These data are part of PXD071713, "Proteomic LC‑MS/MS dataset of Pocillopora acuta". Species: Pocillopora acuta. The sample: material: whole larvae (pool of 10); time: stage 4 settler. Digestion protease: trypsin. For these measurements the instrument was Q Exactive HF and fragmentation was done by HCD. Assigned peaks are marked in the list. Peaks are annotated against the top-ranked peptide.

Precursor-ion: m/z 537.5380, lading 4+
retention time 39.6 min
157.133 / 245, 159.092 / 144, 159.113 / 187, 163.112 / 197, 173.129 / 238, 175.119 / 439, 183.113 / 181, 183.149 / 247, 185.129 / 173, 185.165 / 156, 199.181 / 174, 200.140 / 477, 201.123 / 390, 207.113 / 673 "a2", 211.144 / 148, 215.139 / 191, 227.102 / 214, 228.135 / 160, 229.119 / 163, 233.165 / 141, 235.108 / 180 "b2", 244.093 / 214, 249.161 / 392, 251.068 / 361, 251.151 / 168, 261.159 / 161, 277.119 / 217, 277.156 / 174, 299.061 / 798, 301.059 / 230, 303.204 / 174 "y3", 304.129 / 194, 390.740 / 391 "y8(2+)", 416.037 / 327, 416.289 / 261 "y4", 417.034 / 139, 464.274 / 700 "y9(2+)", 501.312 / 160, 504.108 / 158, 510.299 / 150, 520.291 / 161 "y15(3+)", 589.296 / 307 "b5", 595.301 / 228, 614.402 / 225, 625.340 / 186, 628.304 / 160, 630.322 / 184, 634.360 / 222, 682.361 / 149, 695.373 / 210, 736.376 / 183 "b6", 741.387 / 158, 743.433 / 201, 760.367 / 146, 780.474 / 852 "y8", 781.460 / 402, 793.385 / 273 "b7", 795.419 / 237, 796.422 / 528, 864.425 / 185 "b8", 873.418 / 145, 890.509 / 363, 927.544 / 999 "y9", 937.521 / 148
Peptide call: SFKPEFGAENIFGGHLLGVK
P(correct): 0.90
Chemical formula: C101H151N25O27
Calculated mass: 2146.1211 Da
Precursor mass error: +0.8 ppm
Share of listed intensity explained: 31%
Order not fixed by the main ion series: S1-F2, K3-E5, E9-I11, G13-L16, G18-K20